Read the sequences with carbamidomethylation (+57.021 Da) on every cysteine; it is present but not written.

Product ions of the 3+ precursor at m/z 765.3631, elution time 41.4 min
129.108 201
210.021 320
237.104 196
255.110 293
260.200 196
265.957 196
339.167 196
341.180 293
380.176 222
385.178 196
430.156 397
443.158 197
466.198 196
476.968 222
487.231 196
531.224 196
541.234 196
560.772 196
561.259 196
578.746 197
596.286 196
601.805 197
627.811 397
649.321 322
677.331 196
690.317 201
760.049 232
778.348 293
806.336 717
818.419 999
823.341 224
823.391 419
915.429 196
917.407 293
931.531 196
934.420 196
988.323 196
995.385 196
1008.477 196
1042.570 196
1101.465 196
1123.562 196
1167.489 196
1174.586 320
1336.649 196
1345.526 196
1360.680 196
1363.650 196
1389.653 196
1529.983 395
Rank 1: [Acetyl]-ADRYEEKGENEIGNNMAALK
Probability: 90%
Modified residues: acetylation on the N-terminus
Chemical formula: C95H152N28O36S
Matched intensity: 29%
Bonds covered: 6 of 19
Observed mass: 2293.067 Da
Residues whose order the peaks leave open: A1-R3, Y4-E6, G8-E9, N10-I12, G13-A18, L19-K20
Ions assigned: [(260.200, "y2"), (385.178, "b3"), (430.156, "int. GENE"), (487.231, "b8-H2O 2+"), (531.224, "b4-NH3"), (806.336, "b6"), (818.419, "y8"), (917.407, "b7-NH3"), (934.420, "b7"), (1174.586, "y11")]

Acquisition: The digestion used trypsin.